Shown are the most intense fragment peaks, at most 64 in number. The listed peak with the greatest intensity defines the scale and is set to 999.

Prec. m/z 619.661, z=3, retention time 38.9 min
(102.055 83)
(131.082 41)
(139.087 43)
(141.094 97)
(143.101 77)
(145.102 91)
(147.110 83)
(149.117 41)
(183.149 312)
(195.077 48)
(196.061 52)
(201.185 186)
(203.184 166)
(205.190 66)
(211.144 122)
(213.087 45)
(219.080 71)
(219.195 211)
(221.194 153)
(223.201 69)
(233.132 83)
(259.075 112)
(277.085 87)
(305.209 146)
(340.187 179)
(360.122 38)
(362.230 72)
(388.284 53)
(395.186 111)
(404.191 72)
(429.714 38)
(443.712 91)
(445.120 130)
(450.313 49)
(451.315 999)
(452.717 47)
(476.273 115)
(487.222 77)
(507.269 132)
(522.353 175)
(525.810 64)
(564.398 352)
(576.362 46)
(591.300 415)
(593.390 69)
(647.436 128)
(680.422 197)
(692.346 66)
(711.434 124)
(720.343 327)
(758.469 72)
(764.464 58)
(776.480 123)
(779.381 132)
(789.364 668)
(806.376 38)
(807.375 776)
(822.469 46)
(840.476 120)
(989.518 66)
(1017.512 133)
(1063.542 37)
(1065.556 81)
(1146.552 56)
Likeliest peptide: [iTRAQ8plex]-GNDESPIEM[Oxidation]IK[iTRAQ8plex], highly likely, 90%
Modified residues: an iTRAQ 8-plex tag on the N-terminus, oxidation on M9 and an iTRAQ 8-plex tag on K11
Theoretical neutral mass: 1855.9811 Da
Share of listed intensity explained: 65%
Neutral mass: 1855.961 Da
Peak assignments: {"y1": 451.315, "y2": 564.398, "y3": 711.434, "y4": 840.476, "y6²⁺": 525.810, "b1": 362.230, "b2": 476.273, "b3": 591.300, "b4": 720.343, "b5": 807.375, "b7": 1017.512, "b8": 1146.552, "y3-CH4SO": 647.436, "y4-CH4SO": 776.480, "y4-H2O": 822.469, "b5-H2O": 789.364, "a4": 692.346, "a5": 779.381, "a7": 989.518, "internal PI-CO": 183.149, "internal PI": 211.144, "internal EM[Oxidation]-H2O": 259.075, "internal EM[Oxidation]": 277.085, "internal PIE": 340.187, "internal PIEM[Oxidation]": 487.222, "imm E": 102.055, "intact tag": 305.209}

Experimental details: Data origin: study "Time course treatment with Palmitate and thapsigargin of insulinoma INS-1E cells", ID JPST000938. The specimen is from Rattus rattus. Cleaved with trypsin. Instrument used: LTQ Orbitrap Velos. Fragmentation used: HCD.